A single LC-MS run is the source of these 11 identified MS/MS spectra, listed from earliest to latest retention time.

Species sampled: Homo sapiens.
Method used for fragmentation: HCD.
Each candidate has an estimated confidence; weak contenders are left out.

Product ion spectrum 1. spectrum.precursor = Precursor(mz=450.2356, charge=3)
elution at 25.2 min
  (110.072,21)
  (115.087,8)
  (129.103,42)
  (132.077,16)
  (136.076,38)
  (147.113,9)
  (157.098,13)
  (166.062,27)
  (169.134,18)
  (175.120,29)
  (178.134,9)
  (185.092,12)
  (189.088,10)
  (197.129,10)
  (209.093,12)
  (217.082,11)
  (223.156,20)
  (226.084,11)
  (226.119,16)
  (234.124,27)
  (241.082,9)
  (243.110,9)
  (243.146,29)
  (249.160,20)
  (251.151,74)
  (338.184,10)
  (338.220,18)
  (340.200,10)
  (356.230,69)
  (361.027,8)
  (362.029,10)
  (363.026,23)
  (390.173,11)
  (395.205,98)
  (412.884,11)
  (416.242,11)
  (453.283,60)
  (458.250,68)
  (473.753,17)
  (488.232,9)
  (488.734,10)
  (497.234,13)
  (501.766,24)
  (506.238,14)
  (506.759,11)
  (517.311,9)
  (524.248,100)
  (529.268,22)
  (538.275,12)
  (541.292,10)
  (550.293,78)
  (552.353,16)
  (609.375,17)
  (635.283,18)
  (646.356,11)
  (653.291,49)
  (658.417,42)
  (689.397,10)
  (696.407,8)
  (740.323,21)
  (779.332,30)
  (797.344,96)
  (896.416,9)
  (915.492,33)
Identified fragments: 129.103 int VG-CO; 136.076 imm(Y); 157.098 int VG; 169.134 int PV-CO; 175.120 y1; 189.088 int SE-CO; 197.129 int PV; 217.082 int SE; 226.119 b2-NH3; 243.146 b2; 338.184 y2; 338.220 b3-H2O; 356.230 b3; 390.173 y7-H2O++; 395.205 y3; 453.283 b4; 488.232 y9-H2O++; 488.734 y9-H2O++ isotope; 497.234 y9++; 506.238 y4-H2O; 524.248 y4; 552.353 b5; 609.375 b6; 635.283 y5-H2O; 653.291 y5; 696.407 b7; 740.323 y6; 779.332 y7-H2O; 797.344 y7; 896.416 y8
Peptide: NKIPVGSEEGYR (almost certain)

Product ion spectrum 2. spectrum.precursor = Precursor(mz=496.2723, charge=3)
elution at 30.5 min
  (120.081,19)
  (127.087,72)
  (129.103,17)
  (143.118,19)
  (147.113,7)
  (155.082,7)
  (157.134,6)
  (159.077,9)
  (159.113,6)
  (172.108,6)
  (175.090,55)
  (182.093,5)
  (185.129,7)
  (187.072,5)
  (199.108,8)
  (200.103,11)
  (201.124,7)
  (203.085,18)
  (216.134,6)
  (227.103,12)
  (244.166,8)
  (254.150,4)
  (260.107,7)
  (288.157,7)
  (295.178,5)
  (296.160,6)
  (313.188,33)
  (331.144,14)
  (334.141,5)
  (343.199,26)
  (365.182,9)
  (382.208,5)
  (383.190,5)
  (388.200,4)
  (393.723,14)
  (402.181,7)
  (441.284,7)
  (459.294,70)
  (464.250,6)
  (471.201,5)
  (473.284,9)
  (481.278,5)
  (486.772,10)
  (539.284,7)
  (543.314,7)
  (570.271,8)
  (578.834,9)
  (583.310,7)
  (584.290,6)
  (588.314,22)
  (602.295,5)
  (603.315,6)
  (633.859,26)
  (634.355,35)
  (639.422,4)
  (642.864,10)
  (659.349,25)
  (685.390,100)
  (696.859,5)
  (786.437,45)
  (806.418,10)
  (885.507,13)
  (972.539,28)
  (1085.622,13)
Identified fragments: 129.103 y1-H2O; 147.113 y1; 157.134 int AL-CO; 172.108 int QA-CO; 175.090 a2; 185.129 int AL; 199.108 int TP; 200.103 int QA; 201.124 int LS; 203.085 b2; 216.134 int SK; 227.103 int PE; 260.107 int MQ; 288.157 int SVT; 313.188 int QAL; 331.144 b3; 343.199 y6++; 393.723 y7++; 402.181 b4; 441.284 y4-H2O; 459.294 y4; 486.772 y9++; 539.284 int PEPSK; 543.314 y10++; 578.834 y11++; 584.290 b6-H2O; 602.295 b6; 633.859 y12-H2O++; 634.355 y12-NH3++; 642.864 y12++; 685.390 y6; 786.437 y7; 885.507 y8; 972.539 y9; 1085.622 y10
Peptide: AMQALSVTPEPSKK (almost certain)

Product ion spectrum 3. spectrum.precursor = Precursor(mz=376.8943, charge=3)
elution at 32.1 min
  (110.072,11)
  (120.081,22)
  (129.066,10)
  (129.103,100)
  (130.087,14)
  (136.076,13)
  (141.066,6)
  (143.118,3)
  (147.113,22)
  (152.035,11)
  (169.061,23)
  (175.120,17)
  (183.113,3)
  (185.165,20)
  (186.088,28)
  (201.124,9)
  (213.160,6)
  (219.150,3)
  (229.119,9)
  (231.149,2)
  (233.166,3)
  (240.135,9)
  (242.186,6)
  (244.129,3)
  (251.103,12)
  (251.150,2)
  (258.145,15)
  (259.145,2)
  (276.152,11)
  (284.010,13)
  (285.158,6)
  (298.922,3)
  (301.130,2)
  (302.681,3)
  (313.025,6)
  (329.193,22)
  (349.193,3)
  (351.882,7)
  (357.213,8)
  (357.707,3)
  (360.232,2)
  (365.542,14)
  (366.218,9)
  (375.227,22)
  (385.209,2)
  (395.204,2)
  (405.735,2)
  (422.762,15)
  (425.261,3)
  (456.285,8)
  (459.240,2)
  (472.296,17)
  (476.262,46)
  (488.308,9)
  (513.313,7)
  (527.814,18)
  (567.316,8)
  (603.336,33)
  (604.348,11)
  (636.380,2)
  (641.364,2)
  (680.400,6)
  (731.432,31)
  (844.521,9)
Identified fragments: 129.103 y1-H2O; 130.087 y1-NH3; 147.113 y1; 169.061 b2-NH3; 186.088 b2; 258.145 y2-H2O; 285.158 b3; 357.213 y3-H2O; 357.707 y6-NH3++; 366.218 y6++; 375.227 y3; 422.762 y7++; 456.285 int VLKD; 472.296 y8++; 488.308 y4; 527.814 y9-NH3++; 603.336 y5; 641.364 b6; 731.432 y6; 844.521 y7
Peptide: GQVLKDIVEK (almost certain)

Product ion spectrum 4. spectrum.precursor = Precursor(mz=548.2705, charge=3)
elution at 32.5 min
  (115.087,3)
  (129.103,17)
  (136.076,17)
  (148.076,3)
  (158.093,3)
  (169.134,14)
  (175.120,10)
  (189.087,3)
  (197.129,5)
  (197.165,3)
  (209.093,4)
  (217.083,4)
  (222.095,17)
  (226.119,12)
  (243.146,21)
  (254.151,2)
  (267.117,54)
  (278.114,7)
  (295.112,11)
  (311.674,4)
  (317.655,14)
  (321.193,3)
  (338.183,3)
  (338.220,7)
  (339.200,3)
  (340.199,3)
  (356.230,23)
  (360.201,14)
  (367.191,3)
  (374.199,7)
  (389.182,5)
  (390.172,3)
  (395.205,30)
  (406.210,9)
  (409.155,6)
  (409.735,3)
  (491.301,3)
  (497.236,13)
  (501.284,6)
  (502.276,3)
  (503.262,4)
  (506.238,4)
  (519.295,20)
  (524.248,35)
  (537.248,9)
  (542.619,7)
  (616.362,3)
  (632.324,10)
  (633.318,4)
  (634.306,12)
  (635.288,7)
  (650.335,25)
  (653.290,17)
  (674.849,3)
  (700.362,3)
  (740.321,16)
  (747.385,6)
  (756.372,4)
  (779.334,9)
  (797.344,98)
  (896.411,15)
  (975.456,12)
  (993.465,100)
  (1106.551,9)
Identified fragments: 136.076 imm(Y); 158.093 y1-NH3; 169.134 int PV-CO; 175.120 y1; 189.087 int SE-CO; 197.129 int PV; 217.083 int SE; 243.146 int NK; 254.151 int PVG; 267.117 a2; 278.114 int YN; 295.112 b2; 338.183 y2; 356.230 int NKI; 374.199 b6++; 390.172 y7-H2O++; 395.205 y3; 406.210 int YNK; 409.155 b3; 497.236 y9++; 506.238 y4-H2O; 519.295 int YNKI; 524.248 y4; 537.248 b4; 632.324 b5-H2O; 650.335 b5; 653.290 y5; 674.849 y12++; 740.321 y6; 747.385 b6; 756.372 y13++; 779.334 y7-H2O; 797.344 y7; 896.411 y8; 975.456 y9-H2O; 993.465 y9; 1106.551 y10
Peptide: MYNKIPVGSEEGYR (almost certain)

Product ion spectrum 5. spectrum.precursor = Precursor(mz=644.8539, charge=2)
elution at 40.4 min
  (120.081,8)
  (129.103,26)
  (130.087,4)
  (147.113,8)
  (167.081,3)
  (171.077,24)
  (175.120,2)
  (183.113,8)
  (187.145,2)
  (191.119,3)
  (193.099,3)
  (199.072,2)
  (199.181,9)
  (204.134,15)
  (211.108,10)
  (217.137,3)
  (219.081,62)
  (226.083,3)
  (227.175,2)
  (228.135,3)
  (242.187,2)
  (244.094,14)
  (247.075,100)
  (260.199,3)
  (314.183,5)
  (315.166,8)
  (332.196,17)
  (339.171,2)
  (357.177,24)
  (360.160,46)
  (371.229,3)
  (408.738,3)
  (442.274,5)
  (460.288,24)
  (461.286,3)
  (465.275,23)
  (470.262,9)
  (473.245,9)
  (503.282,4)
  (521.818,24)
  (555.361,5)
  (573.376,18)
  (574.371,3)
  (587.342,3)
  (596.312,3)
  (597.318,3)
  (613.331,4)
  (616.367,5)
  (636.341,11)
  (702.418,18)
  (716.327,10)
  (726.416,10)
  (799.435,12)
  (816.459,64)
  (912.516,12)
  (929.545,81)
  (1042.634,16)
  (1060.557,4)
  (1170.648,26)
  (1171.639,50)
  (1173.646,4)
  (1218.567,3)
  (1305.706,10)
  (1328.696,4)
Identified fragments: 129.103 y1-H2O; 130.087 y1-NH3; 147.113 y1; 199.181 int IL-CO; 204.134 y2; 219.081 a2; 226.083 int NE-H2O; 227.175 int IL; 228.135 int LN; 242.187 int IK; 244.094 int NE; 247.075 b2; 314.183 y3-H2O; 315.166 y3-NH3; 332.196 y3; 357.177 int LNE; 360.160 b3; 371.229 int EIK; 408.738 y7++; 460.288 y4; 465.275 y8++; 470.262 int ILNE; 473.245 b4; 521.818 y9++; 573.376 y5; 587.342 y10++; 636.341 prec-NH3++; 702.418 y6; 716.327 b6; 799.435 y7-NH3; 816.459 y7; 912.516 y8-NH3; 929.545 y8; 1042.634 y9
Peptide: DMILNEIKQGK (almost certain)

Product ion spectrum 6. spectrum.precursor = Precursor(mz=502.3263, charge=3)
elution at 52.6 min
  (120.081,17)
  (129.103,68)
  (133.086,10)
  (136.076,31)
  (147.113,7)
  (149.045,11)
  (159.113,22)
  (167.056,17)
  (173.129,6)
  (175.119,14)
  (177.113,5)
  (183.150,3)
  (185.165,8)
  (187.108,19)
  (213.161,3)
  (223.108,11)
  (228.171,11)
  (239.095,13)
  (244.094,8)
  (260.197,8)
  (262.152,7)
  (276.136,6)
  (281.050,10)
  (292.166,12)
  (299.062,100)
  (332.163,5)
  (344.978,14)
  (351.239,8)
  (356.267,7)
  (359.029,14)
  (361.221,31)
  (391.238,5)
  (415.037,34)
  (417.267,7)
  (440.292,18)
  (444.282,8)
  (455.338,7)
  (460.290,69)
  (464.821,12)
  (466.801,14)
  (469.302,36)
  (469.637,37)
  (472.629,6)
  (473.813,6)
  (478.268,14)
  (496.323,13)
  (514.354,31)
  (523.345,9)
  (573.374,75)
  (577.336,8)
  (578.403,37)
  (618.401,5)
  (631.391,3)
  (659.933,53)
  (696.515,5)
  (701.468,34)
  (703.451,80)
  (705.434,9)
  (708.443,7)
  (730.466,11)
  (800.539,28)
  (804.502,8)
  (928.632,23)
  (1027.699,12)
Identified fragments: 136.076 imm(Y); 159.113 a2; 175.119 y1; 185.165 int LV-CO; 187.108 b2; 213.161 int LV; 228.171 int KV; 262.152 y2; 292.166 int YK; 332.163 b3-H2O; 351.239 y6++; 356.267 int KVK; 361.221 y3; 391.238 int YKV; 440.292 y11+++; 455.338 int KVKV; 460.290 y4; 464.821 y8++; 466.801 b8++; 469.302 y12+++; 469.637 y12+++ isotope; 478.268 b4; 496.323 prec-H2O+++; 514.354 y9++; 523.345 b9++; 573.374 y5; 577.336 b5; 578.403 y10++; 659.933 y11++; 701.468 y6; 703.451 y12++; 705.434 b6; 800.539 y7; 804.502 b7; 928.632 y8; 1027.699 y9
Peptide: VSYKVKVKLVVSR (almost certain)

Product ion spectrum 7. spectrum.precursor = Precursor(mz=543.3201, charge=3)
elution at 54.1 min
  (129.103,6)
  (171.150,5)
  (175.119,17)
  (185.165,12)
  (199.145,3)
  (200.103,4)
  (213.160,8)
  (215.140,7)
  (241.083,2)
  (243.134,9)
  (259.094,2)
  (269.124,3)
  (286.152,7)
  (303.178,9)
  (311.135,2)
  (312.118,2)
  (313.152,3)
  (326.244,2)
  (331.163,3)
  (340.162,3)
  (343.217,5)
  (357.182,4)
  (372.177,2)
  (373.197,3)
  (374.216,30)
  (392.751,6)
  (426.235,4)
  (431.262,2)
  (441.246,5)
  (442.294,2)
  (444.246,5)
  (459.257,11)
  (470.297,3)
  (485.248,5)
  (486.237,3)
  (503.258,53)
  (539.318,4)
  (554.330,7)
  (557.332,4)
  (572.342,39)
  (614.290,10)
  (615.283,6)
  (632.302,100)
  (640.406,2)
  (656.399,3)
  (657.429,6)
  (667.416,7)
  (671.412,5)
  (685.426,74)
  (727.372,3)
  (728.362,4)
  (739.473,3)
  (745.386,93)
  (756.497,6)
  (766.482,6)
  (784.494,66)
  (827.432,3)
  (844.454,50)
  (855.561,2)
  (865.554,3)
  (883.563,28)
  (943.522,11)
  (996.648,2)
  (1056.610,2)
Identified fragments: 171.150 int VV-CO; 175.119 y1; 185.165 int VL-CO; 199.145 int VV; 200.103 int AQ; 213.160 int VL; 215.140 int LE-CO; 241.083 int EE-H2O; 243.134 int LE; 259.094 int EE; 286.152 y2-NH3; 303.178 y2; 326.244 int VLL; 331.163 int SGSV; 343.217 b7++; 372.177 int LEE; 373.197 y6++; 374.216 y3; 392.751 b8++; 431.262 a5; 441.246 b5-H2O; 459.257 b5; 485.248 y4-H2O; 486.237 y4-NH3; 503.258 y4; 554.330 b6-H2O; 572.342 b6; 614.290 y5-H2O; 632.302 y5; 657.429 a7; 667.416 b7-H2O; 685.426 b7; 727.372 y6-H2O; 728.362 y6-NH3; 745.386 y6; 756.497 a8; 766.482 b8-H2O; 784.494 b8; 827.432 y7-NH3; 844.454 y7; 865.554 b9-H2O; 883.563 b9; 943.522 y8; 996.648 b10; 1056.610 y9
Peptide: KSGSVLLVVLEEAQR (almost certain)

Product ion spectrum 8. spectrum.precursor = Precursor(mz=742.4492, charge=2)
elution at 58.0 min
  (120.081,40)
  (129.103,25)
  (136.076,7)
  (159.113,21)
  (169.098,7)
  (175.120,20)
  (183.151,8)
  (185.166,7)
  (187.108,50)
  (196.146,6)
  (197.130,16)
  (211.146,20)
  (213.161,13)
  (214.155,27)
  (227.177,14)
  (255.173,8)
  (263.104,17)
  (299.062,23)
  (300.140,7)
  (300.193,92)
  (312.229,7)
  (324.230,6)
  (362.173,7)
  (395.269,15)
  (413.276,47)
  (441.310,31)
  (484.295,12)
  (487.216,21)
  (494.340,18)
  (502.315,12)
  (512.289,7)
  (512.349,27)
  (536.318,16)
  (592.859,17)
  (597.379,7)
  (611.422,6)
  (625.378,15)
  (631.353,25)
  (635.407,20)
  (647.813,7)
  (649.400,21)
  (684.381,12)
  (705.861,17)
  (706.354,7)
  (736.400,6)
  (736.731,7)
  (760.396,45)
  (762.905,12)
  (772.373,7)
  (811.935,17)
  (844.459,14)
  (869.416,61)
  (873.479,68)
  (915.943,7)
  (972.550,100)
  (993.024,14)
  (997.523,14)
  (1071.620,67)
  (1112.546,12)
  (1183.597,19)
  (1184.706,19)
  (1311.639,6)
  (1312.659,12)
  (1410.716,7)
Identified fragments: 129.103 y1-H2O; 159.113 a2; 169.098 b2-H2O; 185.166 int VL-CO; 187.108 b2; 213.161 int VL; 227.177 int LL; 300.193 b3; 312.229 int LVV; 395.269 b4-H2O; 413.276 b4; 494.340 b5-H2O; 502.315 y4; 512.349 b5; 536.318 y9++; 592.859 y10++; 611.422 b6; 631.353 y5; 649.400 y11++; 760.396 y6; 873.479 y7; 972.550 y8; 1071.620 y9; 1184.706 y10
Peptide: SVLLVVLEEAQRK (almost certain)

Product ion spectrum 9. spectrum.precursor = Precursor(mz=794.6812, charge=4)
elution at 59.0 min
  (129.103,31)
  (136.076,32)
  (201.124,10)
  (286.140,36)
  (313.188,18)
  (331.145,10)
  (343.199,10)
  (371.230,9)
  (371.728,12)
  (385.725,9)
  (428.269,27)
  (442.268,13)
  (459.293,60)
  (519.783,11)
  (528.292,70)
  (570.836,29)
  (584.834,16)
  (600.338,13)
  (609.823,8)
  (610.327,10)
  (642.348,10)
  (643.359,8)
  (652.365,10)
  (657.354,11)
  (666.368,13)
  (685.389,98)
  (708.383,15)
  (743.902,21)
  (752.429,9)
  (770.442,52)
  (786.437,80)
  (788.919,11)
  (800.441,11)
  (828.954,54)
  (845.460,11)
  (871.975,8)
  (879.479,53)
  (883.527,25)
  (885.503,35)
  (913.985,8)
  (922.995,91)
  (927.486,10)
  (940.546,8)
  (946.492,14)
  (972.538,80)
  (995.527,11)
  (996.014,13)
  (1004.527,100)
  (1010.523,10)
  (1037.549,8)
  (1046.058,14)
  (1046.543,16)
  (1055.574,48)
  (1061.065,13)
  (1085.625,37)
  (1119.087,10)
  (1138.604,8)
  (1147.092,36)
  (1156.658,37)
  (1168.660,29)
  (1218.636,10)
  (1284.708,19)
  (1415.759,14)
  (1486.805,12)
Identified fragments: 129.103 y1-H2O; 136.076 imm(Y); 201.124 int LS; 286.140 int N(deam)GI; 313.188 int QAL; 331.145 int AMQ; 343.199 y6++; 371.230 int ALSV; 385.725 b7++; 442.268 b8++; 459.293 y4; 519.783 b10-NH3++; 528.292 b10++; 584.834 b11++; 600.338 b5; 657.354 b6; 666.368 b12++; 685.389 y6; 708.383 y13++; 743.902 y14++; 752.429 b7-H2O; 770.442 b7; 786.437 y7; 788.919 b15++; 800.441 y15++; 828.954 y16++; 845.460 b16++; 871.975 b17-H2O++; 879.479 y17++; 883.527 b8; 885.503 y8; 913.985 y18-H2O++; 922.995 y18++; 940.546 b9; 946.492 b18++; 972.538 y9; 995.527 y19-H2O++; 996.014 y19-NH3++; 1004.527 y19++; 1010.523 b19++; 1055.574 b10; 1061.065 y20++; 1085.625 y10; 1147.092 y22++; 1156.658 y11; 1168.660 b11; 1284.708 y12; 1415.759 y13; 1486.805 y14
Peptide: KIKDN(deam)GIIGDIYSTGLAMQALSVTPEPSKK (almost certain)

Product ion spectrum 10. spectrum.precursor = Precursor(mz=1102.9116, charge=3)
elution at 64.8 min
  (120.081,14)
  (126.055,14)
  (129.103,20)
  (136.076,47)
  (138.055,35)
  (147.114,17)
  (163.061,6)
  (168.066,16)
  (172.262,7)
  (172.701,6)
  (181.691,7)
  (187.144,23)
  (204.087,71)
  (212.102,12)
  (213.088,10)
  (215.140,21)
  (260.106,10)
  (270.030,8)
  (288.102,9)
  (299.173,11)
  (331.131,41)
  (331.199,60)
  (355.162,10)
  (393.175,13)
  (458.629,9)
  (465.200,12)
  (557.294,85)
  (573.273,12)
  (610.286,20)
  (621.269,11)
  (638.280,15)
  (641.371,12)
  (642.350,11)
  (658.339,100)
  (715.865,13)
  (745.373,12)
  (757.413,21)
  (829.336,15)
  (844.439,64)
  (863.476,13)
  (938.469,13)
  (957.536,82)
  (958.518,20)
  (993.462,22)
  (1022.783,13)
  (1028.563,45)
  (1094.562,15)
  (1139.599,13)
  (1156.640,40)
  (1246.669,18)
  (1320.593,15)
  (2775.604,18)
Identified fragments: 129.103 y1-H2O; 136.076 imm(Y); 147.114 y1; 260.106 int MQ; 331.199 y3; 557.294 y5; 658.339 y6; 757.413 y7; 844.439 y8; 957.536 y9; 1028.563 y10; 1139.599 y22++; 1156.640 y11
Peptide: (ac)-SMKIKDNGIIGDIYSTGLAMQALSVTPEPSK (highly likely)

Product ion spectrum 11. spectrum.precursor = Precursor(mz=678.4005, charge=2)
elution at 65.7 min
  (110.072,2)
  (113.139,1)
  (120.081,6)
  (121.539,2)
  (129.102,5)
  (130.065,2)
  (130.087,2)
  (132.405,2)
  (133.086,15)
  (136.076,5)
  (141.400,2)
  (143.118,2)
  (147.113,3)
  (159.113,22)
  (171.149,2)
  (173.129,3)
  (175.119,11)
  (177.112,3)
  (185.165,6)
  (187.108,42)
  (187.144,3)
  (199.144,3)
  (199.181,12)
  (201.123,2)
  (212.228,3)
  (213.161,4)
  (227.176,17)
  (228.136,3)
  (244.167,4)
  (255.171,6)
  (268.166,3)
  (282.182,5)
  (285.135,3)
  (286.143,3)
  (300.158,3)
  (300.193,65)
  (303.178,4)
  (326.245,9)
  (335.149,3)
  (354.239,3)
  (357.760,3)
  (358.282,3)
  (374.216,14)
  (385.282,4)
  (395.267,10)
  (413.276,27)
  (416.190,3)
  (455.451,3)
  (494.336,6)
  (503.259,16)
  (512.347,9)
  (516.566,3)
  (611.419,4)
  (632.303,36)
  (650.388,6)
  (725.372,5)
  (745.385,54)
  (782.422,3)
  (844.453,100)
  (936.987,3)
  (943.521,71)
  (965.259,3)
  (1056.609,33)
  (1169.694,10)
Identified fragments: 159.113 a2; 171.149 int VV-CO; 175.119 y1; 185.165 int VL-CO; 187.108 b2; 199.144 int VV; 199.181 int LL-CO; 213.161 int VL; 227.176 int LL; 282.182 b3-H2O; 300.193 b3; 303.178 y2; 326.245 int VLL; 374.216 y3; 385.282 a4; 395.267 b4-H2O; 413.276 b4; 494.336 b5-H2O; 503.259 y4; 512.347 b5; 611.419 b6; 632.303 y5; 745.385 y6; 844.453 y7; 943.521 y8; 1056.609 y9; 1169.694 y10
Peptide: SVLLVVLEEAQR (almost certain)